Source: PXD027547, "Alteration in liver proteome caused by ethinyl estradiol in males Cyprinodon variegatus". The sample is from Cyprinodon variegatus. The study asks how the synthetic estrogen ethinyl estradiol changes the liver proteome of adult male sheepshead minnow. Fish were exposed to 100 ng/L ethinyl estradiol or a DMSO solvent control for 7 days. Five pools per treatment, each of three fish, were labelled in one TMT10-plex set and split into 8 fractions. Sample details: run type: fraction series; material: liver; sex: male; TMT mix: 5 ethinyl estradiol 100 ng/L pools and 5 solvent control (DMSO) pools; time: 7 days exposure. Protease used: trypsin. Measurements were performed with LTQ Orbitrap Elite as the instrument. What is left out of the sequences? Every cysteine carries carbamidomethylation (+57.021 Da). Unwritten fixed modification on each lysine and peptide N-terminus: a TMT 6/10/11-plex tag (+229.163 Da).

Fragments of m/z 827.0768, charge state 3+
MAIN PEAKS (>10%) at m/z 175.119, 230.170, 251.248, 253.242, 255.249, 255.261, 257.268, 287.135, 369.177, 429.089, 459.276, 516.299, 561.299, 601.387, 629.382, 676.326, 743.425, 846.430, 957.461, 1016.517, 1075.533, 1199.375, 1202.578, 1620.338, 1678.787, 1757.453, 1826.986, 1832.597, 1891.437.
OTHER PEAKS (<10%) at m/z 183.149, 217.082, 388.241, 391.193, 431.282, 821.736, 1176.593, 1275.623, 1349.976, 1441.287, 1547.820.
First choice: GTAGLNGTDGETTTQGLDGLSER - 0.99
Modifications: only the fixed ones
Molecular formula: C97[13C]4H168N29[15N]O42
Precursor mass error: +2.0 ppm
Matched intensity: 63%
Bonds covered: 14 of 22
Measured neutral mass: 2478.209 Da
Fragment ions: {"175.12": "y1", "217.08": "internal TD", "230.17": "intact tag", "287.14": "y2-NH3", "388.24": "b2", "391.19": "y3", "431.28": "a3", "459.28": "b3", "516.30": "b4", "561.30": "y5", "601.39": "a5", "629.38": "b5", "676.33": "y6", "743.43": "b6", "846.43": "y8", "957.46": "y9-NH3", "1016.52": "b9", "1075.53": "y10", "1176.59": "y11", "1202.58": "b11"}